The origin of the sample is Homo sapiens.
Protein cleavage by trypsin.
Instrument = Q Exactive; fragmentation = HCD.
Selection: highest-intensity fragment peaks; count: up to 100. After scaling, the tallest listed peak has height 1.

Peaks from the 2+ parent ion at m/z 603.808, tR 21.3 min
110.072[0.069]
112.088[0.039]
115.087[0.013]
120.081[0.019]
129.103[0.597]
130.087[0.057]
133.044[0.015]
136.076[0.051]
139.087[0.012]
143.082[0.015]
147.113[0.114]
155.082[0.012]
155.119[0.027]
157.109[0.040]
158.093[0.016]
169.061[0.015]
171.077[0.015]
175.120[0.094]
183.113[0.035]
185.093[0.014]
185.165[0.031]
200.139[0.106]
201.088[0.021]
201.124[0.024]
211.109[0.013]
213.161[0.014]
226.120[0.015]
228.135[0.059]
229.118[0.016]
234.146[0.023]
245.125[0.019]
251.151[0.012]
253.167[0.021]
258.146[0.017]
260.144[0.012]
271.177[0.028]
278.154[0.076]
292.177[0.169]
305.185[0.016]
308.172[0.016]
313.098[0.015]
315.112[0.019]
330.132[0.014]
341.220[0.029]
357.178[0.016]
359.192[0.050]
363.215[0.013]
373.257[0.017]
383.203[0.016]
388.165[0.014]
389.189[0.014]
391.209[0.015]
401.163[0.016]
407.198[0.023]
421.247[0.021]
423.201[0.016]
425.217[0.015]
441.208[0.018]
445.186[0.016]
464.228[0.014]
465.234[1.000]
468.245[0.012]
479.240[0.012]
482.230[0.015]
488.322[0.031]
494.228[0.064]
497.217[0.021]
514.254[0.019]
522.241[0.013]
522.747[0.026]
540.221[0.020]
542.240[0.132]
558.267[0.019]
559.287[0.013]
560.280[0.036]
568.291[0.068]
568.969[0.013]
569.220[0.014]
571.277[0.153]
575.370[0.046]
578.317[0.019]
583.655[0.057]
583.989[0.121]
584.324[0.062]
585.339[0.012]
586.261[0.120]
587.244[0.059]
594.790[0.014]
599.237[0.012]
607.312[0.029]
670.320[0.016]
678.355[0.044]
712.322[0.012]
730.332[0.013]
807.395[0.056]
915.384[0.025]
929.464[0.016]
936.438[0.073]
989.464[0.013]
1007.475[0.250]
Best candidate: unknown
Observed mass: 1205.601 Da